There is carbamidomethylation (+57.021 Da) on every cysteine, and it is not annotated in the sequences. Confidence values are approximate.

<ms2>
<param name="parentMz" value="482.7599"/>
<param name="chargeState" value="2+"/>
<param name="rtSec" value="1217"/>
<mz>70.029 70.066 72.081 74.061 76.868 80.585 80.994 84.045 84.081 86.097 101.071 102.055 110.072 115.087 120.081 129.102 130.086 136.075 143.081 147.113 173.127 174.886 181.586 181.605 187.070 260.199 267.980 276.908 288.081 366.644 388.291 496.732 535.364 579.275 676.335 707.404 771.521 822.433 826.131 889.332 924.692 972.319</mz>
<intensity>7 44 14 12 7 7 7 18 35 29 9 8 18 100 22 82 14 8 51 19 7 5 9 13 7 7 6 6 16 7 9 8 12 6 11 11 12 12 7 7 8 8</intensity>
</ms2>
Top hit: AADGDFKIK - 99%
PTMs: none
Calculated monoisotopic mass: 963.5025 Da
Share of listed intensity explained: 60%
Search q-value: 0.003
From protein: Galectin-1 (Lgals1, P16045)
Organism: Mus musculus
Order taken from the database: G4-D5
Annotation: a2 (115.087), y1-H2O (129.102), b2 (143.081), immonium K-NH3 (84.081), immonium L/I (86.097), immonium F (120.081), y1 (147.113), DGD internal (288.081), y1-NH3 (130.086), y4 (535.364), y7 (822.433), y6 (707.404), y3 (388.291), AD internal (187.070), y2 (260.199)

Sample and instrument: The sample derives from Mus musculus. Proteolysis: trypsin. Spectrometer: Q Exactive.